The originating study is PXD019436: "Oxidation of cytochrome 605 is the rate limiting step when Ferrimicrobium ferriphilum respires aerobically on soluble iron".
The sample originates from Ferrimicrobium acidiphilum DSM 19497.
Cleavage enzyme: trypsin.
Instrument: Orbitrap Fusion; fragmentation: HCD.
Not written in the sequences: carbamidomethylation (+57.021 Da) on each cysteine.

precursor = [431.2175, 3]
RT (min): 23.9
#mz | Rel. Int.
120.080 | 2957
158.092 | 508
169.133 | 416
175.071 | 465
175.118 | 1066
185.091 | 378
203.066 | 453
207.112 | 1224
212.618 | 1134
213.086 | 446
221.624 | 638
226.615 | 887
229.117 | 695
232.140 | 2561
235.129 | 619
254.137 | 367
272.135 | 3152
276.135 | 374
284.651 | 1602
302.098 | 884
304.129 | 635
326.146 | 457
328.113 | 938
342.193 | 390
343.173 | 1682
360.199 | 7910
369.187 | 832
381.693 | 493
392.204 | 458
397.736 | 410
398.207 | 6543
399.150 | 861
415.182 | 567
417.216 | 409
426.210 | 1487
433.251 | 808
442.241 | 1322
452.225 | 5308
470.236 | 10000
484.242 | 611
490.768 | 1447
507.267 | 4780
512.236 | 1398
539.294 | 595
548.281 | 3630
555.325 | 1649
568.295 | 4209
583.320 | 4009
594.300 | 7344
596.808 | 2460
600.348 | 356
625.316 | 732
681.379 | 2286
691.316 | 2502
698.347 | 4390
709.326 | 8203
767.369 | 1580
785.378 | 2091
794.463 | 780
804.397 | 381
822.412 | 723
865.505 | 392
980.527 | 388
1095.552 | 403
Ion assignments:
  175.118 y1
  232.140 y2
  360.199 y3
  507.267 y4
  254.137 y4 2+
  594.300 y5
  709.326 y6
  822.412 y7
  272.135 b2
  369.187 b3
  470.236 b4
  583.320 b5
  698.347 b6
  785.378 b7
  158.092 y1-NH3
  343.173 y3-NH3
  691.316 y6-H2O
  804.397 y7-H2O
  452.225 b4-H2O
  226.615 b4-H2O 2+
  767.369 b7-H2O
  442.241 a4
  555.325 a5
  175.071 internal-DS-CO
  185.091 internal-DP-CO
  203.066 internal-DS
  213.086 internal-DP
  229.117 internal-LD
  276.135 internal-FQ
  120.080 immonium F
Leading candidate: RDPTLDSFQGR, very high
Mods: none; Elemental formula: C54H86N18O19; Monoisotopic mass: 1290.6317 Da; Precursor mass error: -0.8 ppm; Intensity explained: 66%; Neutral mass: 1290.631 Da
Probably co-isolated: VPDDALIHAQGR (3+), giving y5 568.295, y6 681.379, y7 794.463, y8 865.505, y9 980.527, y10 1095.552